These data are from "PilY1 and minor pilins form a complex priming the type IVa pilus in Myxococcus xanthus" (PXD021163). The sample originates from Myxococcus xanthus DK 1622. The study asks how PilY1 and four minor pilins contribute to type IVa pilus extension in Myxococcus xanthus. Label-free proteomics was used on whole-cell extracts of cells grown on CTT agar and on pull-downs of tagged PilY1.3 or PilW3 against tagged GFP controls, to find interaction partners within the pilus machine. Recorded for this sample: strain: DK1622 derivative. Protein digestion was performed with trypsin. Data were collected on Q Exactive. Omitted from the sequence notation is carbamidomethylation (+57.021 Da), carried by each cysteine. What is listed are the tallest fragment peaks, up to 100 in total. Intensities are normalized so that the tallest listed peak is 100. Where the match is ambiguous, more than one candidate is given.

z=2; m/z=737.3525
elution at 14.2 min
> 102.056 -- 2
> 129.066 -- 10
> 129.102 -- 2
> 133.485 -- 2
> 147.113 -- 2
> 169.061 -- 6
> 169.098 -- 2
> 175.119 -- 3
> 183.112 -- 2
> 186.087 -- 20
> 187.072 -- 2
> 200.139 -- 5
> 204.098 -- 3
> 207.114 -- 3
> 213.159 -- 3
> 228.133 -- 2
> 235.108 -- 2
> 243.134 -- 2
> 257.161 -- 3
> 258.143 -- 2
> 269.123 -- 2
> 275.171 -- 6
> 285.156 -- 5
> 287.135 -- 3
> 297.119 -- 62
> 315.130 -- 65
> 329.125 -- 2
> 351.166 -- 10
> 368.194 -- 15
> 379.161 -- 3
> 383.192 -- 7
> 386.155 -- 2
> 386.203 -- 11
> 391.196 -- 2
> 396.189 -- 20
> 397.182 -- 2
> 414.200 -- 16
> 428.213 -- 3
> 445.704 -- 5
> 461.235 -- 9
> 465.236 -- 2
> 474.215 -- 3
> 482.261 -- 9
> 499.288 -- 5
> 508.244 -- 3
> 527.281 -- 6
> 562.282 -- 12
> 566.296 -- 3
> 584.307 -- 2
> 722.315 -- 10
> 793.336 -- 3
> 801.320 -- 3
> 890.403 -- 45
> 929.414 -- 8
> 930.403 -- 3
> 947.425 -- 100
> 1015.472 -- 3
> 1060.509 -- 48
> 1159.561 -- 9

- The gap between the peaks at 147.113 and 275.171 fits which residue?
  Spacing 128.058 -> glutamine (Q), residue mass 128.059.

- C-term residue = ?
  K, that is, lysine.

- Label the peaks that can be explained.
  y1 at 147.11; y2 at 275.17; y4 at 461.24; y5 at 562.28; y6 at 722.32; y7^2 at 397.18; y8 at 890.40; y8^2 at 445.70; y9 at 947.43; y9^2 at 474.22; y10 at 1060.51; y11 at 1159.56; b2 at 187.07; b3 at 315.13; b4 at 414.20; b5 at 527.28; b6 at 584.31; y1-H2O at 129.10; y2-H2O at 257.16; y2-NH3 at 258.14; y3-H2O at 386.20; y9-H2O at 929.41; y9-NH3 at 930.40; b2-H2O at 169.06; b3-H2O at 297.12; b4-H2O at 396.19; b6-H2O at 566.30; a1 at 102.06; a3 at 287.14; a5 at 499.29; int. PA at 169.10; int. GQ at 186.09; int. QV-CO at 200.14; int. VL at 213.16; int. QV at 228.13; int. GQV at 285.16; int. PAC at 329.13

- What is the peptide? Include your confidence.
  EGQVLGPACTGEQK
Certainty: almost certain

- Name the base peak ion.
  Peak m/z 947.425 -> y9: the last 9 residues (GPACTGEQK), charge 1+.